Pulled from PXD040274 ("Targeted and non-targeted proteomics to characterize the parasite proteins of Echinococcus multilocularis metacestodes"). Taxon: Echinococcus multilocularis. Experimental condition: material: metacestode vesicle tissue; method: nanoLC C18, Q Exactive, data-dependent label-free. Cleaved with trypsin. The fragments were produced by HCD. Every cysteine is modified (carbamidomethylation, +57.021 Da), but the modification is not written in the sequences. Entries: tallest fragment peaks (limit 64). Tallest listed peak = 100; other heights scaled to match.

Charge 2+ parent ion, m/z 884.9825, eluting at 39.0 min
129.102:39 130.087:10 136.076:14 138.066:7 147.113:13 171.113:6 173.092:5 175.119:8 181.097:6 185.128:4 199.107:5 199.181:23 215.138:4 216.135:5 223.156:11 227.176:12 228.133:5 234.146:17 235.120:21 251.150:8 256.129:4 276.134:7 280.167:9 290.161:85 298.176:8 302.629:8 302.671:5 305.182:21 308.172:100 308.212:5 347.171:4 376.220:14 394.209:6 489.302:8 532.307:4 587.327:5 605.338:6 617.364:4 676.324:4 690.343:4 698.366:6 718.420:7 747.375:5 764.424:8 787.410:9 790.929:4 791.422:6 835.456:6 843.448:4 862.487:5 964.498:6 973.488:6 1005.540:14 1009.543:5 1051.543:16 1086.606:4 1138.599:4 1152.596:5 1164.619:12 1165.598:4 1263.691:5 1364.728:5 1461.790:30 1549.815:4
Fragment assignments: y1 = 147.113, y2 = 234.146, y3 = 305.182, y4 = 376.220, y5 = 489.302, y6 = 617.364, y7 = 764.424, y8 = 835.456, y9 = 964.498, y10 = 1051.543, y11 = 1164.619, y12 = 1263.691, y13 = 1364.728, y14 = 1461.790, b2 = 171.113, b3 = 308.172, b6 = 605.338, b7 = 718.420, b10 = 1005.540, b11 = 1152.596, y1-H2O = 129.102, y1-NH3 = 130.087, y2-H2O = 216.135, y15-H2O++ = 790.929, y15-NH3++ = 791.422, b3-H2O = 290.161, b6-H2O = 587.327, int. PT-H2O = 181.097, int. LA = 185.128, int. PT = 199.107, int. LH-CO = 223.156, int. HP = 235.120, int. LH = 251.150, int. FQ = 276.134, int. PTV-H2O = 280.167, int. PTV = 298.176, int. AFQ = 347.171
Best match: GLHPTVISEAFQLAASK - 99%
Mass error: -0.8 ppm | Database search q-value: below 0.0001 | Protein: T-complex protein 1 subunit delta (EmuJ_000909400, A0A068YGI4) | Residues: 115-131 | Measured neutral mass: 1767.950 Da